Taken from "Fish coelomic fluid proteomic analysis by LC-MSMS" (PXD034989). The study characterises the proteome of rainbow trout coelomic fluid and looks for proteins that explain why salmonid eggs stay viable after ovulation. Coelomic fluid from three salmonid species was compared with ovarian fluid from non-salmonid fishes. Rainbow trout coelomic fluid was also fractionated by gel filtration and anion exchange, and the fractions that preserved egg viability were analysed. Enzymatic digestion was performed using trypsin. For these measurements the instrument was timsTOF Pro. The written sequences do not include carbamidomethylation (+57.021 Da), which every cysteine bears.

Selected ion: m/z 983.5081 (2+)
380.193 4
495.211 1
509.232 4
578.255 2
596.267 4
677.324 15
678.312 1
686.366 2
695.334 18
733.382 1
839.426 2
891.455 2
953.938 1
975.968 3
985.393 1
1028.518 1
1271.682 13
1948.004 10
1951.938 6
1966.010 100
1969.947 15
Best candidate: EHLESVPVSTTVTQDVPK - highly likely
Modifications: none
Theoretical neutral mass: 1965.0055 Da
Error: -2.0 ppm
Explained intensity: 78%
Backbone bonds with an ion: 5 of 17
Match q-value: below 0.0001
Residues the ladder does not order: E1-L3, P7-V8, S9-K18
Fragment matches: 1271.682 y12 | 380.193 b3 | 509.232 b4 | 596.267 b5 | 695.334 b6 | 891.455 b8 | 578.255 b5-18 | 677.324 b6-18 | 1966.010 parent